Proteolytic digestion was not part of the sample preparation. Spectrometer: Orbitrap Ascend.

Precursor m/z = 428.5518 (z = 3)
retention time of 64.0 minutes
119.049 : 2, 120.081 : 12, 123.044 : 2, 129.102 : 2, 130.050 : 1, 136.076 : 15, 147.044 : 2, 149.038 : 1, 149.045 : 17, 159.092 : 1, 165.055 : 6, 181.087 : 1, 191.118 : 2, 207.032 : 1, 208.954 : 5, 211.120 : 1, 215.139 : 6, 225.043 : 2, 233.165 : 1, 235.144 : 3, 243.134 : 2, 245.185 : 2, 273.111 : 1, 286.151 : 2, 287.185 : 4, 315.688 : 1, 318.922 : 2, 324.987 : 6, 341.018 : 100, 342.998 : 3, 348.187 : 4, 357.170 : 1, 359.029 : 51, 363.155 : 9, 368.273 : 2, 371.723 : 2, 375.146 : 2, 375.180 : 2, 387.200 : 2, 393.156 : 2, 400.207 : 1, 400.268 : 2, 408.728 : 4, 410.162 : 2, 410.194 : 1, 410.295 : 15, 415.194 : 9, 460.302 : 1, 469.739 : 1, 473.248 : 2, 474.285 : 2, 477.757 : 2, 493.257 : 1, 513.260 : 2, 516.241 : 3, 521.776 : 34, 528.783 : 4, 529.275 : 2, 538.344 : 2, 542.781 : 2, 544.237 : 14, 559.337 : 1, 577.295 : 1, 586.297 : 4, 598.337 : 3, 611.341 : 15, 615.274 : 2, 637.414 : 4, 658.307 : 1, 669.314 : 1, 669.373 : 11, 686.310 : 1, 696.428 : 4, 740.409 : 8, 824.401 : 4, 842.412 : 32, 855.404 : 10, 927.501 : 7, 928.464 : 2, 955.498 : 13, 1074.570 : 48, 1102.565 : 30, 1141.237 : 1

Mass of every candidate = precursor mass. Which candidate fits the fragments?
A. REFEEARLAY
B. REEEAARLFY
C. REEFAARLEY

The answer is B, REEEAARLFY.

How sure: almost certain
Assigned peaks: immonium F (120.081); immonium Y (136.076); b2 (286.151); a3 (387.200); b3 (415.194); b8-17^2 (469.739); a4 (516.241); b9-18^2 (542.781); b4 (544.237); y4 (598.337); b5 (615.274); y5 (669.373); b6 (686.310); y6 (740.409); b7-18 (824.401); b7 (842.412); a8 (927.501); b8 (955.498); a9 (1074.570); b9 (1102.565)